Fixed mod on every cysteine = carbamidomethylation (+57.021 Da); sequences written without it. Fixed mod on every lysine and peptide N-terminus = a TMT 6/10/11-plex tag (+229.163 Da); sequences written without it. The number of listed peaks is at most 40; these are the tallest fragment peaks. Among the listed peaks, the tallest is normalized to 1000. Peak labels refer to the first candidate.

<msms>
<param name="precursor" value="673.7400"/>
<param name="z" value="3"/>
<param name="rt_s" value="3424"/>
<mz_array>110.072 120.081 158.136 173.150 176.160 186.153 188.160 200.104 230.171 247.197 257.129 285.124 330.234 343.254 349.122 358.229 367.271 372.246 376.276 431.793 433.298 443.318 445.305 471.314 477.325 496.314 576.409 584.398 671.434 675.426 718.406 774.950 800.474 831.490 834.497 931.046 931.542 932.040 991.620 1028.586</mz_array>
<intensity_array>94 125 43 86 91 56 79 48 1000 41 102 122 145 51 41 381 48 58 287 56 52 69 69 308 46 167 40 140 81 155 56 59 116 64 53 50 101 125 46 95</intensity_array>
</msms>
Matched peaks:
376.276,y1 +K
367.271,y2^2 +K
431.793,y3^2 +E
991.620,y4 +E
496.314,y4^2
718.406,y8^2
774.950,y9^2 +L
831.490,y10^2 +L
358.229,b1 +Q
471.314,b2 +L
584.398,b3 +L
671.434,b4 +S
800.474,b5 +E
1028.586,b7 +LD
330.234,a1
443.318,a2
230.171,intact tag
Leading candidate: QLLSELDEEKK - 0.99
Elemental formula: C81[13C]12H158N17[15N]3O28; Precursor mass error: +5.6 ppm; Share of listed intensity explained: 64%; Bonds covered: 9 of 10; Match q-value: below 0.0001; Source protein: SH3 domain-containing kinase-binding protein 1 (Sh3kbp1, Q8R550); Residues: 680-690; Species: Mus musculus

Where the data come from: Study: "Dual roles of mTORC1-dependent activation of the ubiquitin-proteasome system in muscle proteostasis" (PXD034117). Sample from Mus musculus. Recorded for this sample: material: skeletal muscle. Cleaved with trypsin. Mass spectrometer: Q Exactive HF.